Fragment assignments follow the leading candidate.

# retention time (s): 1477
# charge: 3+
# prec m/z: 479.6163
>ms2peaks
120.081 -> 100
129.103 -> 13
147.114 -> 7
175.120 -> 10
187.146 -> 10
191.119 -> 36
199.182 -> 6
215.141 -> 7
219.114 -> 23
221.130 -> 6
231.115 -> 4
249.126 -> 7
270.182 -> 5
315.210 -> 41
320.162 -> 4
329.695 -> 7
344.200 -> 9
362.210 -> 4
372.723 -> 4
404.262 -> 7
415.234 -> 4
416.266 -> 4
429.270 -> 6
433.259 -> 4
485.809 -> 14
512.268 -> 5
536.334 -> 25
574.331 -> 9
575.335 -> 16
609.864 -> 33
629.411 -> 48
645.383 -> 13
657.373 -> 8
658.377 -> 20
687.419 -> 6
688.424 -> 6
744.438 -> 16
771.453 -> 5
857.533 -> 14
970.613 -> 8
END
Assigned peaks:
mz,ion
120.081,Imm-F
175.120,y1
187.146,int. TL-28
191.119,a2
215.141,int. TL
219.114,b2
221.130,int. FT-28
231.115,int. FT-18
249.126,int. FT
315.210,y5^2
320.162,int. AFT
344.200,int. FTL-18
362.210,int. FTL
372.723,y6^2
404.262,y3
429.270,y7^2
485.809,y8^2
536.334,y9^2
609.864,y10^2
629.411,y5
645.383,y11^2
744.438,y6
857.533,y7
970.613,y8
Proposed peptide: FAFTLIDPKTKR [99%]
Mods: none | Formula: C68H109N17O17 | Monoisotopic mass: 1435.8187 Da | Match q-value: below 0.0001 | From protein: FmdE, Molybdenum formylmethanofuran dehydrogenase operon protein (DEACI_1467, A0A8S0XBR2) | Species: Acididesulfobacillus acetoxydans | Precursor neutral mass: 1435.827 Da | Order not shown by the fragments: P8-K9, T10-K11
Probably co-isolated: VGLIGTLGAR [z=2] - b3 270.182, y4 416.266, y6 574.331, y7 687.419

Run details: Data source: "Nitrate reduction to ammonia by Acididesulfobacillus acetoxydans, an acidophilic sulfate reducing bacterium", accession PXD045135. The sample is from Acididesulfobacillus acetoxydans. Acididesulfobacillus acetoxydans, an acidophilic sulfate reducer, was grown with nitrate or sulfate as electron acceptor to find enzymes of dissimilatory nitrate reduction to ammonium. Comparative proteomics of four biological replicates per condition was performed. Sample details: strain: DSM 29876; material: cells; medium: anoxic basal medium with glycerol and yeast extract; time: mid-exponential phase; treatment: sulfate as electron acceptor (20 mM sulfate). Proteins were digested with trypsin. Peptides were fragmented with HCD and the spectra were recorded on Orbitrap Exploris 480.